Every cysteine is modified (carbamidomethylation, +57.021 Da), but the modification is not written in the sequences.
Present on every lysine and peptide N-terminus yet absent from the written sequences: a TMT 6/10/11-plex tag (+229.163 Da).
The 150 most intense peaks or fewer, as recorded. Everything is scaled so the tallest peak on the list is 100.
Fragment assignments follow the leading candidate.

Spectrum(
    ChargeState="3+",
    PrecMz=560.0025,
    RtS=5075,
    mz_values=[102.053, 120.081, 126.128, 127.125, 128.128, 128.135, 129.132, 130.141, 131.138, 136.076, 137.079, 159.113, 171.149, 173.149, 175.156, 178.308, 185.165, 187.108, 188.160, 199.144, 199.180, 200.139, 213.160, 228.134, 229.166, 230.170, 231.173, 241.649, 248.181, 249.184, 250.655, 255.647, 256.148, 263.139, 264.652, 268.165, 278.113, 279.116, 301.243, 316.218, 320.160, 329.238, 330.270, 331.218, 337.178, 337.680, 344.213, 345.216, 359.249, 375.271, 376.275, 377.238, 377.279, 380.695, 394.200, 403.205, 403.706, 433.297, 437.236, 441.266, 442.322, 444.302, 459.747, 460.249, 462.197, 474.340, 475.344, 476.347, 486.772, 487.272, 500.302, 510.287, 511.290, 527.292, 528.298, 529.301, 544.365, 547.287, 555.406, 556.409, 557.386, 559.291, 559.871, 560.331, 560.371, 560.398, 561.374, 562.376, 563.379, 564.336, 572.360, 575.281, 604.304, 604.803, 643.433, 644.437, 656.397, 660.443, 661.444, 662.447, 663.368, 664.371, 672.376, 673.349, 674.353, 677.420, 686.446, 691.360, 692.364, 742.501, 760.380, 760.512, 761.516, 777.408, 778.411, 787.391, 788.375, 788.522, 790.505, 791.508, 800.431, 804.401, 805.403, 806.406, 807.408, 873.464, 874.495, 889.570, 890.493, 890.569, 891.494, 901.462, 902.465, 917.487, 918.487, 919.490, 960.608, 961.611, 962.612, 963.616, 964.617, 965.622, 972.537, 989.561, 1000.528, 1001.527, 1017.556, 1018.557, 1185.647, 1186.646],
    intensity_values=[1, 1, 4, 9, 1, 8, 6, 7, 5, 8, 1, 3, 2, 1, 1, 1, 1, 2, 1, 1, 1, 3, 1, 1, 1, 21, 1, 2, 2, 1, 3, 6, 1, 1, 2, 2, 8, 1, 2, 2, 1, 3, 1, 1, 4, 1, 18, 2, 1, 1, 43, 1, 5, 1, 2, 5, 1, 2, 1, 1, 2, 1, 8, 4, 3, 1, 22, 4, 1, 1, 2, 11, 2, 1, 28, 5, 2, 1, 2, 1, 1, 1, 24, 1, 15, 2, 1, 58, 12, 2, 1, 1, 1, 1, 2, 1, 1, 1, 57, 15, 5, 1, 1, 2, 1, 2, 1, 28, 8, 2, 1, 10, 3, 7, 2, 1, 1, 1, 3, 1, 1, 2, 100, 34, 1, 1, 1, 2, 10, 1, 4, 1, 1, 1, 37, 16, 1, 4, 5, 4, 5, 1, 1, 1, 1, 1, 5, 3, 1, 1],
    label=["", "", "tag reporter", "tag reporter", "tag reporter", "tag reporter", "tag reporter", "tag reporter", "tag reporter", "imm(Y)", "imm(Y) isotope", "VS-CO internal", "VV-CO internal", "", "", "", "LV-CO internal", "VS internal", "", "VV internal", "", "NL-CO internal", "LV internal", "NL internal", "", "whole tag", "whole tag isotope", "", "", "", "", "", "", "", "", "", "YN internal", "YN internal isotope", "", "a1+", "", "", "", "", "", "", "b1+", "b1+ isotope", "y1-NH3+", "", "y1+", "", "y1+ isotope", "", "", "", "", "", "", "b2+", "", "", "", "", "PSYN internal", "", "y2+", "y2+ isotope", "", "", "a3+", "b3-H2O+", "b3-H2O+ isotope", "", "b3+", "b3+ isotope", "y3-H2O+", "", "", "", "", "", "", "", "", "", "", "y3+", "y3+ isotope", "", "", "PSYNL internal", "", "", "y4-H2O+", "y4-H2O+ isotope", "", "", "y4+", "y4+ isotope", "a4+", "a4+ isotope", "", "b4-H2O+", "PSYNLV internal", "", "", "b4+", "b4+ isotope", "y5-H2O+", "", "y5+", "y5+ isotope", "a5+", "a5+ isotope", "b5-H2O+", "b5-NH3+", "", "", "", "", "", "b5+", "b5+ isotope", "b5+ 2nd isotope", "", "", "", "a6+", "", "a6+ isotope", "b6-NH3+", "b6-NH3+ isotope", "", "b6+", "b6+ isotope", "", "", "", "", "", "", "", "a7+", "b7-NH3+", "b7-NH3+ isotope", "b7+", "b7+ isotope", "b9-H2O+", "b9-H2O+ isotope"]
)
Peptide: NPSYNLVVSVK (prob. 99%)
Elemental formula: C71[13C]8H130N16[15N]2O21; Mass error: -0.6 ppm; Explained intensity: 80%; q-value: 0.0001

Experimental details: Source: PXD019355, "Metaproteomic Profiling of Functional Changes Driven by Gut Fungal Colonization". The sample analysed here came from Mus musculus. Sample details: material: jejunal tissue. Protease for the digest: trypsin. MS/MS on Orbitrap Fusion Lumos, fragmentation by HCD.